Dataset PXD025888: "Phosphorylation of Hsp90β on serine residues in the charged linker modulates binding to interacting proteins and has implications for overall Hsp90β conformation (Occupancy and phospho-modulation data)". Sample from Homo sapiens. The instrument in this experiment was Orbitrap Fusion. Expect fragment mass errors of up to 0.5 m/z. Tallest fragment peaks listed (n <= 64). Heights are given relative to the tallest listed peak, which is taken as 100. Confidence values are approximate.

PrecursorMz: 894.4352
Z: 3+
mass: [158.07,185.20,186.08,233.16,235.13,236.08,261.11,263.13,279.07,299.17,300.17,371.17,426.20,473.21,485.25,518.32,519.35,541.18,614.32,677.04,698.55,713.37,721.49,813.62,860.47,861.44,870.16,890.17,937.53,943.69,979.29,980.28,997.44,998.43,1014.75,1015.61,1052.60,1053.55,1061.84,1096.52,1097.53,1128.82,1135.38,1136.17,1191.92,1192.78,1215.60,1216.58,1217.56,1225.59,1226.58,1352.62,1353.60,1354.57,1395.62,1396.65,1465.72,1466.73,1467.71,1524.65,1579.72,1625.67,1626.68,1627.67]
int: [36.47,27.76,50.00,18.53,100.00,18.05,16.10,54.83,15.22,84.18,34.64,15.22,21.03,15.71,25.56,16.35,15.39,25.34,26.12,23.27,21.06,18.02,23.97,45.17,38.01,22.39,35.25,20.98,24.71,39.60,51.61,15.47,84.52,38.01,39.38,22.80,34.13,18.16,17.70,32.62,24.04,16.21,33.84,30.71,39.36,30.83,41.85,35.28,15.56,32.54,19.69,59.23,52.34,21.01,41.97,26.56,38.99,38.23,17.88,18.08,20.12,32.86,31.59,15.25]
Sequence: DFYDLAAFITEGLEVHFVEHYR(+10.01) (near certain)
Elemental formula: C120[13C]6H175N25[15N]4O36
Mass error: +0.0 ppm
Explained intensity: 50%
Bonds covered: 18 of 21
Source protein: Lon protease homolog, mitochondrial (LONP1, P36776)
Location: 919-940
Protein's organism: Homo sapiens
Neutral mass: 2680.284 Da
Order not fixed by the main ion series: D1-F2, G12-L13, H20-Y21
Explained peaks: 185.20 -> y1 +R(+10.01); 485.25 -> y3 +HY; 614.32 -> y4 +E; 713.37 -> y5 +V; 860.47 -> y6 +F; 997.44 -> y7 +H; 1096.52 -> y8 +V; 1225.59 -> y9 +E; 1395.62 -> y11 +GL; 698.55 -> y11²⁺; 1524.65 -> y12 +E; 1625.67 -> y13 +T; 813.62 -> y13²⁺; 870.16 -> y14²⁺ +I; 943.69 -> y15²⁺ +F; 979.29 -> y16²⁺ +A; 1014.75 -> y17²⁺ +A; 677.04 -> y17³⁺; 1128.82 -> y19²⁺ +DL; 263.13 -> b2 +DF; 426.20 -> b3 +Y; 541.18 -> b4 +D; 235.13 -> a2; 861.44 -> y6 iso1; 998.43 -> y7 iso1; 1097.53 -> y8 iso1; 1226.58 -> y9 iso1; 1396.65 -> y11 iso1; 1626.68 -> y13 iso1